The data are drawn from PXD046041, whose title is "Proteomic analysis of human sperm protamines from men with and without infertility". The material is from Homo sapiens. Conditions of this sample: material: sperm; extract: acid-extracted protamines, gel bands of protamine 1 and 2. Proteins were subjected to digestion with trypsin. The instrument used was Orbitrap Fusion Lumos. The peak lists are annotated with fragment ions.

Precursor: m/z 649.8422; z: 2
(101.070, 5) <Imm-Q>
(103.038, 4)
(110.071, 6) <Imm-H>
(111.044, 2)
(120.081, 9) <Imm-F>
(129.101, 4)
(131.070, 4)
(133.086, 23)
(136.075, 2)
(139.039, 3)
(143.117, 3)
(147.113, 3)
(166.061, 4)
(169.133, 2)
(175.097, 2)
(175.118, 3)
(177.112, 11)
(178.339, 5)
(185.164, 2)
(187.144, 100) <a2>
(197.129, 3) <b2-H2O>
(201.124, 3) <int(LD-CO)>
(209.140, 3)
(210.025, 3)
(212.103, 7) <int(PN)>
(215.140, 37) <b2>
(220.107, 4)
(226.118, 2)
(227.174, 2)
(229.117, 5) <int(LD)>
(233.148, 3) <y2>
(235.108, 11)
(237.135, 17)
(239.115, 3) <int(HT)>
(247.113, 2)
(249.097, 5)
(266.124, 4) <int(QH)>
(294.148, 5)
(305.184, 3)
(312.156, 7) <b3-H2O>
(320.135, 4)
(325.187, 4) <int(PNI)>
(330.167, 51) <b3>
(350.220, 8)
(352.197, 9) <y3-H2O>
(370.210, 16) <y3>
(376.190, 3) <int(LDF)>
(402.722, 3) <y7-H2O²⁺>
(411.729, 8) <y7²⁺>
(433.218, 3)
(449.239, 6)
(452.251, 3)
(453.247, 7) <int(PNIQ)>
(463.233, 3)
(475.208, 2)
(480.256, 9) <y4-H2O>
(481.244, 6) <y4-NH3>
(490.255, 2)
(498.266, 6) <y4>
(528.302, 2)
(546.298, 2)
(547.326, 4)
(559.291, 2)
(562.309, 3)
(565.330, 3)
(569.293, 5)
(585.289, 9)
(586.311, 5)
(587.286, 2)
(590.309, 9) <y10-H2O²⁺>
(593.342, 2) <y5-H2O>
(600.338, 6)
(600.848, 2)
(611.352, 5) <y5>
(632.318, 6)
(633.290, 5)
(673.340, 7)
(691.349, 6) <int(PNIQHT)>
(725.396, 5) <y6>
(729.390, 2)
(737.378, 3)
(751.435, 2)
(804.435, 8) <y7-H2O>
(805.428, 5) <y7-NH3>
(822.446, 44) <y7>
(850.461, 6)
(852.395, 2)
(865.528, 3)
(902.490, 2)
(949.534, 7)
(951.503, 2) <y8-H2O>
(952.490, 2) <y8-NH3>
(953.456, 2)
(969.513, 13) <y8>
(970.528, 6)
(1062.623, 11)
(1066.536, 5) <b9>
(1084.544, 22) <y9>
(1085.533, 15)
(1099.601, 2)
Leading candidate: TLDFPNIQHTL
Estimated confidence: very strong, 99%
Theoretical neutral mass: 1297.6667 Da | Share of listed intensity explained: 60% | Protein: Piercer of microtubule wall 2 protein (PIERCE2, H3BRN8) | Protein positions: 111-121 | Measured neutral mass: 1297.670 Da